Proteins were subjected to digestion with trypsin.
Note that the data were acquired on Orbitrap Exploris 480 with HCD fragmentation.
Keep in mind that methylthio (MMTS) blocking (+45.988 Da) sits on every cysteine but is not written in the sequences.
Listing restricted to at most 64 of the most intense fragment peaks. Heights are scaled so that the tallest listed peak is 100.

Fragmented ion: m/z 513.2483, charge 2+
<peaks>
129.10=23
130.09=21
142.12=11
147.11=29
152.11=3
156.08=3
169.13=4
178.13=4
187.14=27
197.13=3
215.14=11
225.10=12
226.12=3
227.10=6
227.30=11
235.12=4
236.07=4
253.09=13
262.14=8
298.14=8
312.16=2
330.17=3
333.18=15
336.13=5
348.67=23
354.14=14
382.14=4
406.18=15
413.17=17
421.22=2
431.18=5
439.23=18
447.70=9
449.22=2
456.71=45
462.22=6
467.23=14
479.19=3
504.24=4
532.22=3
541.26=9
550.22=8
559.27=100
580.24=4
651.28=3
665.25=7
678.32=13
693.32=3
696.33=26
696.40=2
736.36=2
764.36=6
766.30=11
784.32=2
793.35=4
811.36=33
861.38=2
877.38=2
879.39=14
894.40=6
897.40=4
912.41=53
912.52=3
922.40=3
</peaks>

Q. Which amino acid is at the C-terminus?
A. Residue: lysine (K).

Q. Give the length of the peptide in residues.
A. 9 residues long.

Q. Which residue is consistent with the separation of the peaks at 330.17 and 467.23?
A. The gap amounts to 137.06; the matching residue is histidine (H) at residue mass 137.06.

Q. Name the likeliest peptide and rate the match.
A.
1) ITDHPEADK | high

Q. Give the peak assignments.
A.
y1: 147.11
y2: 262.14
y3: 333.18
y4: 462.22
y5: 559.27
y6: 696.33
y6²⁺: 348.67
y7: 811.36
y7²⁺: 406.18
y8: 912.41
y8²⁺: 456.71
b2: 215.14
b3: 330.17
b4: 467.23
b6: 693.32
b7: 764.36
b8: 879.39
y1-H2O: 129.10
y1-NH3: 130.09
y5-H2O: 541.26
y6-H2O: 678.32
y7-H2O: 793.35
y8-H2O: 894.40
y8-H2O²⁺: 447.70
b2-H2O: 197.13
b3-H2O: 312.16
b4-H2O: 449.22
b8-H2O: 861.38
a2: 187.14
a4: 439.23
a7: 736.36
prec-H2O²⁺: 504.24
internal-DH-CO: 225.10
internal-PE: 227.10
internal-HP: 235.12
internal-DH: 253.09
internal-PEA: 298.14
internal-TDH-H2O: 336.13
internal-TDH: 354.14
internal-PEAD: 413.17
internal-DHPE: 479.19

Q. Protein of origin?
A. (thale cress) hypothetical protein (At4g37300, A0A7G2F438), residues 57 to 65 (shared; other genes: 1).

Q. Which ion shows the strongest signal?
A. It is y5 at m/z 559.27: the last 5 residues (PEADK), charge 1+.

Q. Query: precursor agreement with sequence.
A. Referenced to the computed m/z of 513.2485, the error is -0.5 ppm.

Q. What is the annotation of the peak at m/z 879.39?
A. m/z 879.39: b8, the first 8 residues (ITDHPEAD), charge 1+.